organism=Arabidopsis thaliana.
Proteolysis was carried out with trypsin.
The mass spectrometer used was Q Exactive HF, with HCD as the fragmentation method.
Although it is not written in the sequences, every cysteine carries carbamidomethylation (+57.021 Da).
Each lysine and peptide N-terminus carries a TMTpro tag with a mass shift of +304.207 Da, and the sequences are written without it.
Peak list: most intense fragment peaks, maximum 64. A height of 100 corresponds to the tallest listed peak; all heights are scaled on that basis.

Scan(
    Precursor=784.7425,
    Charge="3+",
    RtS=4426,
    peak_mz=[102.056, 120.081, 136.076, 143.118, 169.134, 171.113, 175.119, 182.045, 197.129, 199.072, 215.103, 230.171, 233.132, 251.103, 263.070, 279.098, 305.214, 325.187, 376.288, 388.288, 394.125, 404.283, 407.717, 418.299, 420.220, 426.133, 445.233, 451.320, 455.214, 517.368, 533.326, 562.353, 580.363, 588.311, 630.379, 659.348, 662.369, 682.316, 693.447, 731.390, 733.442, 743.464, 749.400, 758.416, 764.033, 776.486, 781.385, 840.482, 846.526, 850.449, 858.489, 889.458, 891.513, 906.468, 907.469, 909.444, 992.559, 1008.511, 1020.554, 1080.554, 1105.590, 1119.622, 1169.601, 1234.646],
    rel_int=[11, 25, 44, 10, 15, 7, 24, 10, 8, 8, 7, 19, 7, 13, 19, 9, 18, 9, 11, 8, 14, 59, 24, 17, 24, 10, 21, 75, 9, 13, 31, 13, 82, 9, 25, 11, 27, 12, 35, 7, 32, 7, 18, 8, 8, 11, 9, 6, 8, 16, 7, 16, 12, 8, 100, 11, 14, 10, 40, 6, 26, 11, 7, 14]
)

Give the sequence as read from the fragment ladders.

Precursor (3+) at m/z 784.7425: neutral mass 2351.206 Da.

Reading from the C-terminal end, the y series starts at water plus a proton (19.018):
y1 451.320: +432.302 = K(+304.21)
y2 580.363: +129.043 = E
y3 693.447: +113.084 = L/I
y4 840.482: +147.035 = M(+15.99)
Step from the final y ion to the whole peptide (MH+): 1511.73 = residues not identified by this step

From a start of one proton (1.007), the b ions read from the N-terminal end:
b1 418.299: +417.292 = L/I with the terminal +304.21
b2 533.326: +115.027 = D
b3 662.369: +129.043 = E
b4 749.400: +87.031 = S
b5 850.449: +101.049 = T
b6 907.469: +57.020 = G
b7 1020.554: +113.085 = L/I
b8 1119.622: +99.068 = V
b9 1234.646: +115.024 = D

Given the precursor mass, the b ion at 1234.646 and the y ion at 840.482 break bonds that are 278.09 apart: a gap that fits D + Y, or F + M, or M + M(+15.99) (order open)

Sequence with mass gaps: LDESTGLVD<gap 278.09>M(ox)LEK. Each L may be isoleucine.

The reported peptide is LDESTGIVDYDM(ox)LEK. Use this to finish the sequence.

278.09 = YD (calculated 278.090)
Its calculated mass is 2351.206 Da, and the precursor gives 2351.206.

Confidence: confident
Assignments:
451.320 y1+
580.363 y2+
693.447 y3+
840.482 y4+
418.299 b1+
533.326 b2+
662.369 b3+
749.400 b4+
850.449 b5+
907.469 b6+
1020.554 b7+
1119.622 b8+
1234.646 b9+
562.353 y2-H2O+
776.486 y4-CH4SO+
891.513 y5-CH4SO+
1169.601 y7-CH4SO+
731.390 b4-H2O+
889.458 b6-H2O+
992.559 a7+
143.118 int GI-CO
171.113 int GI
215.103 int VD
251.103 int DY-CO
263.070 int DM(ox)
279.098 int DY
394.125 int DYD
426.133 int YDM(ox)
102.056 Imm-E
136.076 Imm-Y
305.214 cleaved tag
Looks chimeric with: VPELDSSSEPVQVFDGSTR/3 at m/z 785.07, with y1+ 175.119, y4+ 420.220, b3+ 630.379, y6+ 682.316, b4+ 743.464, y7+ 781.385, b5+ 858.489, y8+ 909.444, y9+ 1008.511